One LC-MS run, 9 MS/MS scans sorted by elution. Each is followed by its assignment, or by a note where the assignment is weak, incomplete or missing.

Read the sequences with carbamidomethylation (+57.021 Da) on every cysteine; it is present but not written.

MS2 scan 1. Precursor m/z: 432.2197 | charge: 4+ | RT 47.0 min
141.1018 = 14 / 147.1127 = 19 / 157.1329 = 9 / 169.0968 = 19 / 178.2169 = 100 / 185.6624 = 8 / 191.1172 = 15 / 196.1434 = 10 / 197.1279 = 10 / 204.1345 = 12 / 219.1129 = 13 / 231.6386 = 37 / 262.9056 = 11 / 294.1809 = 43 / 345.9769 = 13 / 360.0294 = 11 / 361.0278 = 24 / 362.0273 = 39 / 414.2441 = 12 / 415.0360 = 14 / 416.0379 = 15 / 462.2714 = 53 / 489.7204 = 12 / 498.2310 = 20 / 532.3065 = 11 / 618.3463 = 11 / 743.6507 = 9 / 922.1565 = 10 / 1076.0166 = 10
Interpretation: DK(gg)LGDHQSPATPAFK - good, 90%
Peak assignments: 147.1127 is y1, 231.6386 is y4 2+, 294.1809 is y2, 462.2714 is y4, 489.7204 is b8-NH3 2+, 498.2310 is b8 2+

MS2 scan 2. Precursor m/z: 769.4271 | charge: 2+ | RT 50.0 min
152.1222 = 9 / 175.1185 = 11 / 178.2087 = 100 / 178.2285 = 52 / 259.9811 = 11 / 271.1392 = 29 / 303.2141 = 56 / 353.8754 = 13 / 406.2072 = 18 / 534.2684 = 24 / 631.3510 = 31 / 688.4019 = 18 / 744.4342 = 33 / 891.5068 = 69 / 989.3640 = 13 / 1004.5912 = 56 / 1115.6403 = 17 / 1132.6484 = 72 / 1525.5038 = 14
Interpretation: YK(gg)QIFLGGVDKR - firm, 99%
Peak assignments: 175.1185 is y1, 303.2141 is y2, 406.2072 is b2, 534.2684 is b3, 631.3510 is y6, 744.4342 is y7, 891.5068 is y8, 1004.5912 is y9, 1132.6484 is y10

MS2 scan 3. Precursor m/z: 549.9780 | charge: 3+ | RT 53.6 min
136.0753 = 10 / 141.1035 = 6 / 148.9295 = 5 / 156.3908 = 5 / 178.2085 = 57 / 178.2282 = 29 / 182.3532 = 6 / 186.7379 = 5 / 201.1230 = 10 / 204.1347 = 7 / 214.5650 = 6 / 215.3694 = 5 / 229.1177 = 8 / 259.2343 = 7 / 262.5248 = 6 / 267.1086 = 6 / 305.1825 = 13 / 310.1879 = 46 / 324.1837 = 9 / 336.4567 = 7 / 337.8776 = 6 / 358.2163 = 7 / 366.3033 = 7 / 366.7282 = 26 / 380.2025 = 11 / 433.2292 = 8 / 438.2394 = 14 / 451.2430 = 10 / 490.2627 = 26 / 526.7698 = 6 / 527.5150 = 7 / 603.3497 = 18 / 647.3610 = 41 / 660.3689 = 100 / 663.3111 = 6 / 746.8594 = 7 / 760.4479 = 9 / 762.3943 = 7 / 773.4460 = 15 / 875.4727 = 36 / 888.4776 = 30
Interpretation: HK(gg)APVIDIGIANTGK - firm, 99%
Peak assignments: 201.1230 is int(ID-CO), 204.1347 is y2, 229.1177 is int(ID), 305.1825 is y3, 324.1837 is b5 2+, 380.2025 is b2, 433.2292 is b3-H2O, 438.2394 is b7 2+, 451.2430 is b3, 490.2627 is y5, 603.3497 is y6, 647.3610 is b5, 660.3689 is y7, 760.4479 is b6, 773.4460 is y8, 875.4727 is b7, 888.4776 is y9

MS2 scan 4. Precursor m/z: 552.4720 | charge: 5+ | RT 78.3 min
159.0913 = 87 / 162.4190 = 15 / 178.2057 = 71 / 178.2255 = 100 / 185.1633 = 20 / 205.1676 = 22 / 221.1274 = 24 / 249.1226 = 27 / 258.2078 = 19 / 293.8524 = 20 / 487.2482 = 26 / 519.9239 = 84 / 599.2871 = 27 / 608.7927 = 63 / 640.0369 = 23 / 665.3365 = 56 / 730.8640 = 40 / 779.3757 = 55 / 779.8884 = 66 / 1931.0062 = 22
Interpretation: WWIVGSAWSGAPMIDNSHHTHLQK - tentative, 60% or something else - tentative, 40%
Peak assignments: 159.0913 is immonium W, 519.9239 is y13 3+, 608.7927 is y10 2+, 665.3365 is y11 2+, 730.8640 is y12 2+, 779.3757 is y13 2+

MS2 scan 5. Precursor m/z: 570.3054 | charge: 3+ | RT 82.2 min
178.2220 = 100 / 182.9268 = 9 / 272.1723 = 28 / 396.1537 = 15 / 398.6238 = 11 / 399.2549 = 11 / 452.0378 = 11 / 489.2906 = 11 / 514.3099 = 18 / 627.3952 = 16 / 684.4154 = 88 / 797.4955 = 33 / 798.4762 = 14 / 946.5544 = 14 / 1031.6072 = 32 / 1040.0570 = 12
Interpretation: ESNTVFSFLGLK(gg)PR - good, 90%
Peak assignments: 272.1723 is y2, 399.2549 is y6 2+, 514.3099 is y3, 627.3952 is y4, 684.4154 is y5, 797.4955 is y6, 1031.6072 is y8

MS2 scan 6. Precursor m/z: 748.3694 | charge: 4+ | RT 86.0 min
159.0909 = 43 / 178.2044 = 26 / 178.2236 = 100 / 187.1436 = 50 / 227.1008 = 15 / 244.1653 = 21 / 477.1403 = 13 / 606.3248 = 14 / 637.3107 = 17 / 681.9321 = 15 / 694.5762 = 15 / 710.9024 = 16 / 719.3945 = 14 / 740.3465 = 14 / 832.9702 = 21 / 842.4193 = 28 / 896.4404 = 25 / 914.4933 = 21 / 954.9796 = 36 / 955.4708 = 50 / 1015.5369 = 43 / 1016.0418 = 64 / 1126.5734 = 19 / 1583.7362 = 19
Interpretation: ALGTPNNEVWPEVESLQDYK(gg)NTFPK - tentative, 60% or something else - tentative, 40%
Peak assignments: 159.0909 is immonium W, 244.1653 is y2, 606.3248 is y5, 896.4404 is b9, 954.9796 is y15 2+, 1126.5734 is y8

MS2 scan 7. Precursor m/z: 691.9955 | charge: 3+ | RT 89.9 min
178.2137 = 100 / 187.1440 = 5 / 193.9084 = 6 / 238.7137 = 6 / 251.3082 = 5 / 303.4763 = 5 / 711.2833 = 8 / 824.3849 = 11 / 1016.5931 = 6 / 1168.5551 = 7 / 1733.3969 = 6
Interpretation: LTEFVADMTK(gg)IFDNCR - tentative, 60% or something else - tentative, 40%
Peak assignments: 187.1440 is a2, 711.2833 is y5, 824.3849 is y6

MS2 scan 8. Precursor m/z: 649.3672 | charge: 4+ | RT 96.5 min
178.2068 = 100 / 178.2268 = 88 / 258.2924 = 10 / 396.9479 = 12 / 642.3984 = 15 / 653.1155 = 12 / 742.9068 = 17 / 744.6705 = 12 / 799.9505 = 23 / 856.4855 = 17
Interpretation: WLSPSSILLLQQMLQVDPKK(gg)R - speculative, 30% or WLSPSSILLLQQMLQVDPK(gg)KR - speculative, 30% or something else - tentative, 40%
Peak assignments (best match): 642.3984 is y4, 742.9068 is y11 2+, 856.4855 is y6

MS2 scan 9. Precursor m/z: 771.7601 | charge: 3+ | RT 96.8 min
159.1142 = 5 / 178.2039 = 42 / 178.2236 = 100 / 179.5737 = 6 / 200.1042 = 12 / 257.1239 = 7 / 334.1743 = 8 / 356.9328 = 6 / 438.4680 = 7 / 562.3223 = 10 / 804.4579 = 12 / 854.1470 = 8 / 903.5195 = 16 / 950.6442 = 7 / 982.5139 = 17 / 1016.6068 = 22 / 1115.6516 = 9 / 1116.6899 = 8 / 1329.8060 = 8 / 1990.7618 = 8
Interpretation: AQGLEEGVAETLVLVK(gg)SLQSK - good, 90%
Peak assignments: 200.1042 is b2, 257.1239 is b3, 562.3223 is y5, 804.4579 is y6, 903.5195 is y7, 1016.6068 is y8, 1329.8060 is y11

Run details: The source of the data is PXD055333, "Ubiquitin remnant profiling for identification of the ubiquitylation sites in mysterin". Material from Homo sapiens was analysed. The sample: strain: HEK293T; material: cells; genotype: mysterin RING finger mutant (H4014N) overexpression; extract: K-ε-GG ubiquitin remnant peptide enrichment. Cleaved with trypsin. The instrument was Orbitrap Fusion Lumos, and the fragmentation method was HCD.